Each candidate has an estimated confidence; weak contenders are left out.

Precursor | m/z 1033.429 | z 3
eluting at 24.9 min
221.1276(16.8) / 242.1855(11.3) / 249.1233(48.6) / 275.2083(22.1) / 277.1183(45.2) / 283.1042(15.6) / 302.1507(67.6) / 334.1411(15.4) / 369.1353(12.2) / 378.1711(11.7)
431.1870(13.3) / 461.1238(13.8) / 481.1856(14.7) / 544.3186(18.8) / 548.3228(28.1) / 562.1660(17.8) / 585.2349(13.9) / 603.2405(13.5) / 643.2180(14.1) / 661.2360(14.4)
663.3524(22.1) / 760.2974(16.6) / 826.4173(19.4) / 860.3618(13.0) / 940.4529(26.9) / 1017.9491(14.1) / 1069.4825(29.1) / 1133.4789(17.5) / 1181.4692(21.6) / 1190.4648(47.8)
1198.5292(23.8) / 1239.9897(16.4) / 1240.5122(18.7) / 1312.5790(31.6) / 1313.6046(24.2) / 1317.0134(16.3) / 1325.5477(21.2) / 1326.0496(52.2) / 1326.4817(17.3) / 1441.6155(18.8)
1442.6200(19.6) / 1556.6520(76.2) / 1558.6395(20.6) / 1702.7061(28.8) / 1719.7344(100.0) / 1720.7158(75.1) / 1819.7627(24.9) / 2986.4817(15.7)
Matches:
  ATFEGNVDDDDTVYDENEENYDC[Carbamidomethyl]LKK (99%)
Modifications: carbamidomethylation on C23 | Bonds covered: 15 of 25 | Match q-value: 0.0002 | Precursor neutral mass: 3097.265 Da | Stretches of unproven order: A1-E4, G5-N6, D11-V13, C23-L24
Annotated peaks: y2 at 275.21, y4 at 548.32, y5 at 663.35, y6 at 826.42, y7 at 940.45, y8 at 1069.48, y9 at 1198.53, y10 at 1312.58, y11 at 1441.62, y12 at 1556.65, y13 at 1719.73, y13(2+) at 860.36, y16(2+) at 1017.95, y19(2+) at 1190.46, y20(2+) at 1239.99, y22(2+) at 1325.55, y13-NH3 at 1702.71, y19-H2O(2+) at 1181.47, y22-NH3(2+) at 1317.01, b3-H2O at 302.15, b4-H2O at 431.19, b6-NH3 at 603.24, TF-CO internal at 221.13, LK internal at 242.19, TF internal at 249.12, FE internal at 277.12, FEG internal at 334.14, y22(2+) 13C at 1326.05, y11 13C at 1442.62

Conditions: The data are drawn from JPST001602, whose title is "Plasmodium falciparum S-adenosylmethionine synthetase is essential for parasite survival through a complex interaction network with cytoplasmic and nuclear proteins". Experimental condition: organism: Plasmodium falciparum; strain: NF54; extract: streptavidin pull-down of biotinylated proteins; method: nanoLC-MS/MS Orbitrap Exploris 480 DDA positive mode. Protease: trypsin. Fragmentation = HCD.